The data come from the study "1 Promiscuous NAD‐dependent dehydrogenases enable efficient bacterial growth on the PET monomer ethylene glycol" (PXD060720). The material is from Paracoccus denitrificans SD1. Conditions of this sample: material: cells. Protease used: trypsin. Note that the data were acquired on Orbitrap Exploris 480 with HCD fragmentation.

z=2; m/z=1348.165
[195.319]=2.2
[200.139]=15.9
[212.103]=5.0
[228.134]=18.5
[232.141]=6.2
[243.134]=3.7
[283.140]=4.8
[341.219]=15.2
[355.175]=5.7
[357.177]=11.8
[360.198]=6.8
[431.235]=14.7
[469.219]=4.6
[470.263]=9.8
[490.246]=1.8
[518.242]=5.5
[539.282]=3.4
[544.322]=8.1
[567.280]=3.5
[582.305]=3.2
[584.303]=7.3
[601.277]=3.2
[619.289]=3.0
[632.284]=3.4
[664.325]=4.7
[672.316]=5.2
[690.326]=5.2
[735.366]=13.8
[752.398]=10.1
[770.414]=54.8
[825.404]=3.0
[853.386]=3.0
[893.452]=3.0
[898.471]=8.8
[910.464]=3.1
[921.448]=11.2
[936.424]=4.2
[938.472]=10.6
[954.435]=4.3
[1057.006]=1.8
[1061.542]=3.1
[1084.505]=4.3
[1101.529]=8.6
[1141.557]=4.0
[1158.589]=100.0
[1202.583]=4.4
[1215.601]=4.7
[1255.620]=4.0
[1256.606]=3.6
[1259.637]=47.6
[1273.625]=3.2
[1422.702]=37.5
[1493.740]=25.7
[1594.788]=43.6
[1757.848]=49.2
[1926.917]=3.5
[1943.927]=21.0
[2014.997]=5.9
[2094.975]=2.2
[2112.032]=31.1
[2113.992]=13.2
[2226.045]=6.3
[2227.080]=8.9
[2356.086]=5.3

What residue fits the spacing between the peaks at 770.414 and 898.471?
Between the peaks lies a gap of 128.057, matching glutamine (Q), for which the residue mass is 128.059.

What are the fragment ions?
y2 +GR = 232.141; y3 +Q = 360.198; y4 +A = 431.235; y5 +I = 544.322; y7 +PE = 770.414; y8 +Q = 898.471; y9 +Y = 1061.542; y10 +P = 1158.589; y11 +T = 1259.637; y12 +Y = 1422.702; y13 +A = 1493.740; y14 +T = 1594.788; y15 +Y = 1757.848; y16 +W = 1943.927; y18 +PA = 2112.032; y19 +N = 2226.045; b2 +NI = 228.134; b3 +L = 341.219; b4 +E = 470.263; b5 +N = 584.303; b7 +PA = 752.398; b8 +W = 938.472; b9 +Y = 1101.529; b10 +T = 1202.583; b11 +A = 1273.625; y10-NH3 = 1141.557; y16-NH3 = 1926.917; y18-NH3 = 2094.975; b5-NH3 = 567.280; b6-NH3 = 664.325; b7-NH3 = 735.366; b8-NH3 = 921.448; b9-NH3 = 1084.505; b11-H2O = 1255.620; b11-NH3 = 1256.606; a2 = 200.139; internal NP = 212.103; internal LE = 243.134; internal NPA = 283.140; internal PAW = 355.175; internal LEN = 357.177; internal NPAW = 469.219; internal PAWY = 518.242; internal PEIAQ = 539.282; internal PAWYT = 619.289; internal PAWYTA = 690.326

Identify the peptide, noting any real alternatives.
NILENPAWYTAYTPYQPEIAQGR, 99%

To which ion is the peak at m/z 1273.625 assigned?
m/z 1273.625 = b11; the first 11 residues (NILENPAWYTA), charge 1+.

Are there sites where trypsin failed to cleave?
Count: 0.